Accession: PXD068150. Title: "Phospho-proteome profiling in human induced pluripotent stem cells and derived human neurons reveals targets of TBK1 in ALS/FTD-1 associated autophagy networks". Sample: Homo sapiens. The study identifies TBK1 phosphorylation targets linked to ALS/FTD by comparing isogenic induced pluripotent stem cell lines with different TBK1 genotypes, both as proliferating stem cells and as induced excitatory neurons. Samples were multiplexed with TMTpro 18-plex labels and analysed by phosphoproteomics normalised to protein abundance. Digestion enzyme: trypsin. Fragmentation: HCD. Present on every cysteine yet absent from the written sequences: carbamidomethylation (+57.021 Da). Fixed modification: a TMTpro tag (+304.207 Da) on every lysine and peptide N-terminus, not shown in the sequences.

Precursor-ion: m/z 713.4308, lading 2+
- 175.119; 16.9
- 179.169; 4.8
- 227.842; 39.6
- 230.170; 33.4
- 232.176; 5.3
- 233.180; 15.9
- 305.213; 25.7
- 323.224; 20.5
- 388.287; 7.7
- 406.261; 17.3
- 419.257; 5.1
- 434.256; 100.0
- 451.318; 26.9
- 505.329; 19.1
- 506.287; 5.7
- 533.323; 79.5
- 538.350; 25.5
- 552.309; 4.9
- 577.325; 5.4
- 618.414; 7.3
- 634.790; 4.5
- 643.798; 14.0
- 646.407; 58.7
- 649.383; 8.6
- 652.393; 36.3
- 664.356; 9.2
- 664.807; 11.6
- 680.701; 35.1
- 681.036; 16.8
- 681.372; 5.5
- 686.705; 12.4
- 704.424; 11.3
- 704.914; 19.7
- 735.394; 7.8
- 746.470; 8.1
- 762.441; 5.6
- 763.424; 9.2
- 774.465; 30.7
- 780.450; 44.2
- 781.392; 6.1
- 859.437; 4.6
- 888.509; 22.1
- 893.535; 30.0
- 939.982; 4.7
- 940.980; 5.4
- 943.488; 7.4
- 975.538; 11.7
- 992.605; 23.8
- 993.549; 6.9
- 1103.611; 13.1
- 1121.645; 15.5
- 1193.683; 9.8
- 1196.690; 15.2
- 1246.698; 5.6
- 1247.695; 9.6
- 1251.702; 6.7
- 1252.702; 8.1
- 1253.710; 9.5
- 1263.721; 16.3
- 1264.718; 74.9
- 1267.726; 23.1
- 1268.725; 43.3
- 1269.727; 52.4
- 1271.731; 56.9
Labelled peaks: 451.318 (y(1) +K) | 538.350 (y(2) +S) | 652.393 (y(3) +N) | 780.450 (y(4) +Q) | 893.535 (y(5) +I) | 992.605 (y(6) +V) | 434.256 (b(1) +E) | 533.323 (b(2) +V) | 646.407 (b(3) +I) | 774.465 (b(4) +Q) | 888.509 (b(5) +N) | 975.538 (b(6) +S) | 762.441 (y(4)-18) | 763.424 (y(4)-17) | 406.261 (a(1)) | 505.329 (a(2)) | 618.414 (a(3)) | 746.470 (a(4)) | 704.424 (precursor-18^2) | 704.914 (precursor-17^2) | 305.213 (tag ion)
Potential peptides:
1) EVIQNSK, 99%
Mods: only the fixed ones; Chemical formula: C50[13C]14H110N12[15N]4O19; Theoretical neutral mass: 1424.8484 Da; Share of listed intensity explained: 47%; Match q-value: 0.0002; Species: Homo sapiens